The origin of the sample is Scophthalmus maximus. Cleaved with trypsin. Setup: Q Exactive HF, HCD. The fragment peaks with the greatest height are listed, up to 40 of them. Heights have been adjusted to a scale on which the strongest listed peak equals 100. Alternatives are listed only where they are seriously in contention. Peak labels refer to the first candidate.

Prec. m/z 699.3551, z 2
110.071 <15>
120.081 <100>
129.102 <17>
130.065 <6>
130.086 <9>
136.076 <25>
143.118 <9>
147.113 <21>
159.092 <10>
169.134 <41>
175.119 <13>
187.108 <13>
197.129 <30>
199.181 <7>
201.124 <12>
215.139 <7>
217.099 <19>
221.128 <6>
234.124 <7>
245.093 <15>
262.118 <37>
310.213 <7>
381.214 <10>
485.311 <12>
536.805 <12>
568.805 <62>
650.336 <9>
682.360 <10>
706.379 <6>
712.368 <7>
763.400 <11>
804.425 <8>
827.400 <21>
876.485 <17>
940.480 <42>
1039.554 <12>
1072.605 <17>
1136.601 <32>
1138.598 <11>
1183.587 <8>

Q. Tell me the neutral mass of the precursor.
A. It comes to 1396.696 Da, via (m/z − 1.00728) × 2.

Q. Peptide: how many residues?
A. It has 12 residues.

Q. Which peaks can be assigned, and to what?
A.
147.113 y1
381.214 y3
712.368 y6
827.400 y7
940.480 y8
1039.554 y9
1136.601 y10
568.805 y10++
262.118 b2
129.102 y1-H2O
130.086 y1-NH3
763.400 y7-CH4SO
876.485 y8-CH4SO
1072.605 y10-CH4SO
536.805 y10-CH4SO++
245.093 b2-NH3
234.124 a2
169.134 PV-CO internal
197.129 PV internal
310.213 PVL internal
120.081 F immonium

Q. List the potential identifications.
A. FNPVLDM[Oxidation]LASFK
Match confidence: 90%
Not ruled out: nothing close

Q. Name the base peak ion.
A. That peak, m/z 120.081, is F immonium: the immonium ion of phenylalanine.